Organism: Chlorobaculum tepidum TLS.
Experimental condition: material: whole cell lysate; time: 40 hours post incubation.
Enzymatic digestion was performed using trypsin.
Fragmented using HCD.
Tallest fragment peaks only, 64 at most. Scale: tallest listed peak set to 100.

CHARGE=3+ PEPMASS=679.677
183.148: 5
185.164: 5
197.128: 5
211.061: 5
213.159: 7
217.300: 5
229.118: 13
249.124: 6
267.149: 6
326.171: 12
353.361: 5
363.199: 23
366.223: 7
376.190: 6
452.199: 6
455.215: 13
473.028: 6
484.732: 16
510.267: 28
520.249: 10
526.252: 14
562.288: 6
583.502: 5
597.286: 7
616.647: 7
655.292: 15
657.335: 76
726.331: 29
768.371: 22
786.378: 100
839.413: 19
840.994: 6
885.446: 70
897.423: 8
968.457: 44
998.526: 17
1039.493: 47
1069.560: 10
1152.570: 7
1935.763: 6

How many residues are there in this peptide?
Its length is 18 residues.

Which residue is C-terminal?
That is arginine (R).

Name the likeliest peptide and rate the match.
1. APLDEAEIEALVEFFSTR (confidence 0.98)

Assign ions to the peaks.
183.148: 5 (n/a)
185.164: 5 (internal LV-CO)
197.128: 5 (n/a)
211.061: 5 (n/a)
213.159: 7 (internal LV)
217.300: 5 (n/a)
229.118: 13 (internal LD)
249.124: 6 (n/a)
267.149: 6 (n/a)
326.171: 12 (internal PLD)
353.361: 5 (n/a)
363.199: 23 (y3)
366.223: 7 (n/a)
376.190: 6 (internal VEF)
452.199: 6 (n/a)
455.215: 13 (internal PLDE)
473.028: 6 (n/a)
484.732: 16 (n/a)
510.267: 28 (y4)
520.249: 10 (n/a)
526.252: 14 (b5)
562.288: 6 (n/a)
583.502: 5 (n/a)
597.286: 7 (b6)
616.647: 7 (n/a)
655.292: 15 (internal PLDEAE)
657.335: 76 (y5)
726.331: 29 (b7)
768.371: 22 (y6-H2O)
786.378: 100 (y6)
839.413: 19 (b8)
840.994: 6 (n/a)
885.446: 70 (y7)
897.423: 8 (n/a)
968.457: 44 (b9)
998.526: 17 (y8)
1039.493: 47 (b10)
1069.560: 10 (y9)
1152.570: 7 (b11)
1935.763: 6 (n/a)

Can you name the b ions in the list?
b5, b6, b7, b8, b9, b10 and b11.

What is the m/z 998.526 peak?
m/z 998.526: y8, the last 8 residues (LVEFFSTR), charge 1+.

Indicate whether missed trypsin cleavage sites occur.
No site was missed.

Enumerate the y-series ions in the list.
y3, y4, y5, y6, y7, y8 and y9.